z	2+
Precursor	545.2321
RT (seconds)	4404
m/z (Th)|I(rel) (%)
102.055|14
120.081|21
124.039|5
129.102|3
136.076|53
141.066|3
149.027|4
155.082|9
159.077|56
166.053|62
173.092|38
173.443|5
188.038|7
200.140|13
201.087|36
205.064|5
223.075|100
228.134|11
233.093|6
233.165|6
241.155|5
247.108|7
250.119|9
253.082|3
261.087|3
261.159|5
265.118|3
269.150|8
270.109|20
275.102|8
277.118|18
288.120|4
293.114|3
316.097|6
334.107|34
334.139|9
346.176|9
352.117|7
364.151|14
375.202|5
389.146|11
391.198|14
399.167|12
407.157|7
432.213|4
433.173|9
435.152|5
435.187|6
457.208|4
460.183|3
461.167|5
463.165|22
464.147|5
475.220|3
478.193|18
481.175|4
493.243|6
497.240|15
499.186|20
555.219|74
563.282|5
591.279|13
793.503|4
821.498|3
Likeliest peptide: AEYNIFEGM[Oxidation] [confident, 99%]
Formula: C48H68N10O17S | Share of listed intensity explained: 69% | Bond coverage: 7 of 8 | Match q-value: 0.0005 | Source protein: Dihydropyrimidinase-related protein 3 (DPYSL3, Q14195) | Residues: 429-437 | Species: Homo sapiens | Observed mass: 1088.450 Da | Stretches of unproven order: A1-E2
Explained peaks: 166.053 y1+ | 223.075 y2+ | 352.117 y3+ | 499.186 y4+ | 201.087 b2+ | 364.151 b3+ | 478.193 b4+ | 591.279 b5+ | 159.077 y2-CH4SO+ | 205.064 y2-H2O+ | 288.120 y3-CH4SO+ | 334.107 y3-H2O+ | 435.187 y4-CH4SO+ | 481.175 y4-H2O+ | 460.183 b4-H2O+ | 461.167 b4-NH3+ | 173.092 a2+ | 563.282 a5+ | 200.140 int NI-CO | 228.134 int NI | 233.165 int IF-CO | 261.159 int IF | 265.118 int EY-CO | 275.102 int EY-H2O | 277.118 int FE | 293.114 int EY | 334.139 int FEG | 375.202 int NIF | 389.146 int EYN-H2O | 391.198 int YNI | 407.157 int EYN | 102.055 imm(E) | 120.081 imm(F) | 136.076 imm(Y)

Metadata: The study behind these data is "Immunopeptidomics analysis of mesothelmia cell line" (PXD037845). organism=Homo sapiens. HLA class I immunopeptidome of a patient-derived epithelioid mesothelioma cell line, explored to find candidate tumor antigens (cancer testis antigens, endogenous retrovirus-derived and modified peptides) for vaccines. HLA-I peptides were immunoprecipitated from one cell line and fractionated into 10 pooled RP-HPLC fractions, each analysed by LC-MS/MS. Digestion: none; peptides measured without protease treatment. Instrument for these spectra: Orbitrap Fusion.